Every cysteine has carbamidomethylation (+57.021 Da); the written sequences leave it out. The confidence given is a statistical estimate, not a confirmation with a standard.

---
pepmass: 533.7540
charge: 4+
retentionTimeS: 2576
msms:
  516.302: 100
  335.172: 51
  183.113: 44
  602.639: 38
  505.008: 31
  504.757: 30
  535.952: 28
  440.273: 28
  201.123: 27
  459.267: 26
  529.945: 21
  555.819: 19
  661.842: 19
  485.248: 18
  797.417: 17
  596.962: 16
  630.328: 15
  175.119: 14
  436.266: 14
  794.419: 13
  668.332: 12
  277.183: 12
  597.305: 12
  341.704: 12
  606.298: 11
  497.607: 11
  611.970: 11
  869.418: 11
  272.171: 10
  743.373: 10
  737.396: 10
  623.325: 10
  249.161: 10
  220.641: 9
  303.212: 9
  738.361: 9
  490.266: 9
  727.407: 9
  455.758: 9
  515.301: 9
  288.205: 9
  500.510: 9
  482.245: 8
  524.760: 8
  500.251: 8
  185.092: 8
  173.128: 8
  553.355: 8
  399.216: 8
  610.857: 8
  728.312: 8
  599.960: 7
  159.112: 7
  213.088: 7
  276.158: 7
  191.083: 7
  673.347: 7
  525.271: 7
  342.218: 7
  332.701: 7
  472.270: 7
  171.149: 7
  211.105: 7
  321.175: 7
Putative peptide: EVSMDDHKLS[Phospho]LDELHRK
Match confidence: high
Also possible: EVS[Phospho]MDDHKLSLDELHRK, very low
The peaks do not settle the modification site.
Modified residues: phosphorylation on S10
Molecular formula: C86H143N26O33PS
Calculated monoisotopic mass: 2130.9769 Da
Intensity explained: 20%
Source protein: Sodium/potassium-transporting ATPase subunit alpha-1 (Atp1a1, Q8VDN2)
Fragment ions (best match):
201.12,a2
211.11,b2-H2O
220.64,y3++
277.18,y4++
303.21,y2
332.70,y5-H2O++
341.70,y5++
399.22,y6++
440.27,y3
455.76,y7++
490.27,y8-H3PO4++
553.36,y4
610.86,y10-H3PO4++
668.33,y16+++
794.42,y13-H3PO4++
797.42,y6

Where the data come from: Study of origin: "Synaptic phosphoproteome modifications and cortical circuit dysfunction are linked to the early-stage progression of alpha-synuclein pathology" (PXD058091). The biological material was derived from Mus musculus. The sample: strain: C57; material: sensorimotor cortex homogenate; treatment: monomeric alpha-synuclein (control); time: 3 months post-injection; extract: phosphopeptide enrichment (PolyMAC). Protein cleavage by trypsin. Instrument used: Orbitrap Fusion Lumos. Fragmentation used: HCD.